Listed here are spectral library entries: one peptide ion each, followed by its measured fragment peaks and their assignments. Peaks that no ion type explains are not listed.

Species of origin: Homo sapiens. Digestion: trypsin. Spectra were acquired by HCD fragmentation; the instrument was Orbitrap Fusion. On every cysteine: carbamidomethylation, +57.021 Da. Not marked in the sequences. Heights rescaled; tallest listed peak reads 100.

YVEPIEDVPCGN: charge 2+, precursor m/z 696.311
133.060	10	y1
136.076	21	Imm-Y
173.056	13	y2-NH3
190.082	13	y2
235.144	24	a2
263.138	15	b2
315.112	12	int. PCG
333.088	5	y3-NH3
340.186	15	int. EPI
344.144	5	int. EDV
350.112	20	y3
392.181	6	b3
430.141	23	y4-NH3
447.166	100	y4
455.213	45	int. PIED
546.237	9	y5
554.279	14	int. PIEDV
731.364	6	b6
846.392	9	b7
945.464	5	b8
Confidence in the match: high

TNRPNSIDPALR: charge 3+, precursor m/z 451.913
169.096	7	int. PA
175.119	20	y1
201.123	5	int. SI
228.649	10	y4^2+
271.174	6	y2-NH3
288.203	3	y2
335.671	5	b6^2+
359.238	10	y3
372.198	12	b3
439.265	7	y4-NH3
456.293	100	y4
569.818	4	y10^2+
571.320	14	y5
583.299	12	b5
642.330	20	a6
652.320	14	b6-H2O
670.327	23	b6
Confidence in the match: high